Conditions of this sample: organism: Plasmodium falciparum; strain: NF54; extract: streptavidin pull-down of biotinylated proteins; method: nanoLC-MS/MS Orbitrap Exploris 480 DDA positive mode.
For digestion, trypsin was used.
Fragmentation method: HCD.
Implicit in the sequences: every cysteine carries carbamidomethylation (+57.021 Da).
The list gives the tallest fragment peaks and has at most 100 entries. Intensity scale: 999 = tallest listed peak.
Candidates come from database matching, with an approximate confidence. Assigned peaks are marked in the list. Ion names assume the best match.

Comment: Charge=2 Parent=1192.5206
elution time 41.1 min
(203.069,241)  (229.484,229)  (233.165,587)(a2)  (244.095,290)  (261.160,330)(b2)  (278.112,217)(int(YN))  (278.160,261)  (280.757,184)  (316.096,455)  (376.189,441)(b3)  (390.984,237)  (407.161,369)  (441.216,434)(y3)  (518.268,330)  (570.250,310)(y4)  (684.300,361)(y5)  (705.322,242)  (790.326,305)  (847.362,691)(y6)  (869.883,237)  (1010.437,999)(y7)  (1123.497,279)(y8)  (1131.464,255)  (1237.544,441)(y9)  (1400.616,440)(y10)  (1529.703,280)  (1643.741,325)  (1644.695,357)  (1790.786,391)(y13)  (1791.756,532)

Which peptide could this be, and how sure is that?
1. LFDSMFNEYNIYYNEYMK, 99%

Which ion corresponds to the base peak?
m/z 1010.437 = y7; the last 7 residues (YYNEYMK), charge 1+.

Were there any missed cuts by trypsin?
Count: 0.

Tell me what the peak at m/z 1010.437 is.
m/z 1010.437 is y7: the last 7 residues (YYNEYMK), charge 1+.